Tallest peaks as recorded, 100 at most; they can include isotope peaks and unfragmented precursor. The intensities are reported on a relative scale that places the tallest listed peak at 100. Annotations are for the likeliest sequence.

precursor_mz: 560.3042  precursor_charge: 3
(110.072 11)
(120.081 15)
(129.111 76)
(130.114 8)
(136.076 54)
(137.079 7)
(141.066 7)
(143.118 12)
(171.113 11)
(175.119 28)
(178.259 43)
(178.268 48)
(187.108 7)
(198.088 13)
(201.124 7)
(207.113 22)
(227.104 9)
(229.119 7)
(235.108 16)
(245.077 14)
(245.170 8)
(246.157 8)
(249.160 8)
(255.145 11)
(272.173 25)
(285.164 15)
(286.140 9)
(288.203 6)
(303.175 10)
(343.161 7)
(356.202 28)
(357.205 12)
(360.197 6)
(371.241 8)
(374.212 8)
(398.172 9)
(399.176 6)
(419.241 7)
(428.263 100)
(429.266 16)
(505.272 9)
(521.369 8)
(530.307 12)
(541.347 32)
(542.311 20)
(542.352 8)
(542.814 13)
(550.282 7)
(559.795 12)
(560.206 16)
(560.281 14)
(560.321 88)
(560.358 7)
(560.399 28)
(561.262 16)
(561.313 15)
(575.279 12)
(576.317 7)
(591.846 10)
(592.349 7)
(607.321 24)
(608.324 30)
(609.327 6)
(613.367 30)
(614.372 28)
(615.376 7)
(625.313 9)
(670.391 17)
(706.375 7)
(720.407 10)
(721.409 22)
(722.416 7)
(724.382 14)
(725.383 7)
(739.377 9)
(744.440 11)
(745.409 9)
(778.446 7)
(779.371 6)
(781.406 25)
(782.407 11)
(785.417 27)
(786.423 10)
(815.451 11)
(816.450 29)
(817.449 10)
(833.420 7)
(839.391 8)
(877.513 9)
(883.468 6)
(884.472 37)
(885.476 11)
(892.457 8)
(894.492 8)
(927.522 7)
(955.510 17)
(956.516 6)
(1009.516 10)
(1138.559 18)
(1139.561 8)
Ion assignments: y1 +R = 175.119, y2 +P = 272.173, y3 +V = 371.241, y4 +G = 428.263, y5 +L = 541.347, y6 +E = 670.391, y7 +D = 785.417, b6 = 625.313, b7 +V = 724.382, b8 +G = 781.406, b9 +L = 894.492, b10 +D = 1009.516, b11 +E = 1138.559, y2-NH3 = 255.145, b5-H2O = 550.282, b7-H2O = 706.375, internal-GLD = 286.140, H immonium = 110.072, y4 iso1 = 429.266, y5 iso1 = 542.352, b7 iso1 = 725.383, b8 iso1 = 782.407, y7 iso1 = 786.423, b11 iso1 = 1139.561
Interpretation: MLHSVGVGLDELGVPR
Assignment confidence: 0.99
Competing matches: -
Chemical formula: C73H123N21O22S
Share of listed intensity explained: 27%
From protein: Uronate isomerase (uxaC, Q2KE20)
Organism: Rhizobium etli
Neutral mass: 1677.891 Da
Order not shown by the fragments: M1-G6
Probable co-eluting peptide: YAYLGEVFR/2 at m/z 559.29, with b2 = 235.108, b3 = 398.172, y5 = 607.321, y6 = 720.407, y7 = 883.468

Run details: Derived from Rhizobium etli CFN 42. Proteins were proteolysed with trypsin. Fragmentation: HCD; instrument: LTQ.